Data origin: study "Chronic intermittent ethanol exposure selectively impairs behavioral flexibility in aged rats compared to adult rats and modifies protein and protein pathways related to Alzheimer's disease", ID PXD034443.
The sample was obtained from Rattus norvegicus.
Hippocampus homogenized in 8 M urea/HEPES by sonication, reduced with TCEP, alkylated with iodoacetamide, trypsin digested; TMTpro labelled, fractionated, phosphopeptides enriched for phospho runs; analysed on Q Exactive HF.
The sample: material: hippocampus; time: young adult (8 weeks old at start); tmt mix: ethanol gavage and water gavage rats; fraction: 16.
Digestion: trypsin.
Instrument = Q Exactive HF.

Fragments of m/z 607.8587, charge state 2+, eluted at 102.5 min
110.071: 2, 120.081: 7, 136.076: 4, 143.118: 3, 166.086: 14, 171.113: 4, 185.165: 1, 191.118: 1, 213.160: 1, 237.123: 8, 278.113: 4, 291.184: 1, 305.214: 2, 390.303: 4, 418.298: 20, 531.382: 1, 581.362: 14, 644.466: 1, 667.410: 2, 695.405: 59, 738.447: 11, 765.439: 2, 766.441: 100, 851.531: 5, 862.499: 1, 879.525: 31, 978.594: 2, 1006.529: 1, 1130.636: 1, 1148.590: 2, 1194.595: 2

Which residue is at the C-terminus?
F = phenylalanine.

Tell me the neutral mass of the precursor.
By the relation M = (m/z − 1.00728) × 2, M is 1213.703 Da.

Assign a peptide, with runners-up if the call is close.
(tmtpro)-IYNALVAF
ID confidence: confident, 99%

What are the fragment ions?
y1 (166.086); y2 (237.123); b1 (418.298); b2 (581.362); b3 (695.405); b4 (766.441); b5 (879.525); b6 (978.594); b5-NH3 (862.499); a1 (390.303); a3 (667.410); a4 (738.447); a5 (851.531); VA-CO internal (143.118); VA internal (171.113); LV-CO internal (185.165); LV internal (213.160); YN internal (278.113); imm. F (120.081); imm. Y (136.076); intact tag (305.214)

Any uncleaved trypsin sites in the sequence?
None present.

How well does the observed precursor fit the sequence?
The expected m/z is 607.8589, making the error -0.2 ppm.